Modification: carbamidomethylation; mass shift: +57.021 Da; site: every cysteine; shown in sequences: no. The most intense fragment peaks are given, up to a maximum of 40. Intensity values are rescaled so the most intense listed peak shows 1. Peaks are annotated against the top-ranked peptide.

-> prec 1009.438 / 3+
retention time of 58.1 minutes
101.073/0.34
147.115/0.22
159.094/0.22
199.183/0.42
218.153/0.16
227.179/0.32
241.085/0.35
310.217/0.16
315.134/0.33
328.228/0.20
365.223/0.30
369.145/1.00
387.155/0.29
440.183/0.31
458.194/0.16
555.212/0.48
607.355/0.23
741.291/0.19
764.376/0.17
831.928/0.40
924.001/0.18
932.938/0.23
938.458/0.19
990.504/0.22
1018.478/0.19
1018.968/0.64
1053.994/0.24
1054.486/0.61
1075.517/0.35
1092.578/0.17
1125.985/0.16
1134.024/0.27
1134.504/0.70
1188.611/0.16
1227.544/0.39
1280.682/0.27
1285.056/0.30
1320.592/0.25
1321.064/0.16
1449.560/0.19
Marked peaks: 101.073 is immonium Q, 147.115 is y1, 159.094 is immonium W, 218.153 is y2, 241.085 is b2-H2O, 315.134 is int. QAD, 365.223 is y3, 369.145 is b3-H2O, 387.155 is b3, 440.183 is b4-H2O, 458.194 is b4, 555.212 is b5-H2O, 607.355 is y5, 741.291 is b6-H2O, 932.938 is y16²⁺, 938.458 is y8, 1018.968 is y18²⁺, 1054.486 is y19²⁺, 1075.517 is y9, 1125.985 is y20-NH3²⁺, 1134.504 is y20²⁺, 1188.611 is y10, 1227.544 is y21²⁺, 1285.056 is y22²⁺, 1320.592 is y23²⁺
Plausible peptides:
* EEQADWCAGN(+0.98)GVEMEMLHDTDLEFAK (0.95)
Modified residues: deamidation on N10
Elemental formula: C127H188N32O48S3
Calculated monoisotopic mass: 3025.2416 Da
Backbone bonds with an ion: 14 of 25
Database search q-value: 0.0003
Species: Carnobacterium maltaromaticum
Precursor neutral mass: 3025.292 Da
Order not fixed by the main ion series: E1-Q3, G9-N10, G11-M16, D19-D21, L22-E23

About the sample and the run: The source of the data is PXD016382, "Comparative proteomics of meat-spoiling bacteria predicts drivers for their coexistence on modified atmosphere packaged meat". Recorded for this sample: material: bacterial cells; medium: meat simulation medium; time: exponential growth phase. The peptides result from digestion with trypsin. The peptide ions were fragmented by HCD; the mass spectrometer was Q Exactive HF-X.